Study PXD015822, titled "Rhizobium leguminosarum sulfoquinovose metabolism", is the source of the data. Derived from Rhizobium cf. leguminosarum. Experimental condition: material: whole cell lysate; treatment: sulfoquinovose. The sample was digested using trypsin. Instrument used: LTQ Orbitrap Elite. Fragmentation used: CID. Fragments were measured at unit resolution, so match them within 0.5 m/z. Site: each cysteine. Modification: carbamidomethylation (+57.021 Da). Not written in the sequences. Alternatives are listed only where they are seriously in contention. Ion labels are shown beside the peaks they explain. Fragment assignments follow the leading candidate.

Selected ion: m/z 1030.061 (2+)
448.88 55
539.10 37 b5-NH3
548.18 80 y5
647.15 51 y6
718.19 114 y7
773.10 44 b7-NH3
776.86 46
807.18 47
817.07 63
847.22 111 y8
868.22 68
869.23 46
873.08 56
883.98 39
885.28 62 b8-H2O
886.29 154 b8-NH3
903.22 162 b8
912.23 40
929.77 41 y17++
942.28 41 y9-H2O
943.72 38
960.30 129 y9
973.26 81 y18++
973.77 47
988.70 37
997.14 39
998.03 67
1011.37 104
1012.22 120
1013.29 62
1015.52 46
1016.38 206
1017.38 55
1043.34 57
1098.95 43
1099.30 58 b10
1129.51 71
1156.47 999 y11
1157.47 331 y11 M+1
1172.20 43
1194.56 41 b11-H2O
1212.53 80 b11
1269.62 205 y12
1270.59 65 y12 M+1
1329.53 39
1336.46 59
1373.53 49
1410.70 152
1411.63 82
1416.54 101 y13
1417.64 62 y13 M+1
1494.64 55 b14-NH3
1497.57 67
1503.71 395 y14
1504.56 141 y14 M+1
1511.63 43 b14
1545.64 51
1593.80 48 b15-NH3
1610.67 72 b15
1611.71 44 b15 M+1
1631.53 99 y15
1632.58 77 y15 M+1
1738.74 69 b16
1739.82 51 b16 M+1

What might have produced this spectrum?
LSNLQSM[Oxidation]LPVLEAVVQSSK [0.99]

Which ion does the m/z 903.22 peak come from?
That peak, m/z 903.22, is b8: the first 8 residues (LSNLQSML), charge 1+.

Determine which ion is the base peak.
Identity of m/z 1156.47: y11 - the last 11 residues (PVLEAVVQSSK), charge 1+.

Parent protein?
Chaperonin GroEL 2 (groEL2, Q9L691, Rhizobium leguminosarum), residues 227 to 245; it is shared, with other genes numbering 3.

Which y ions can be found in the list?
y5, y6, y7, y8, y9, y11, y12, y13, y14, y15, y17 and y18.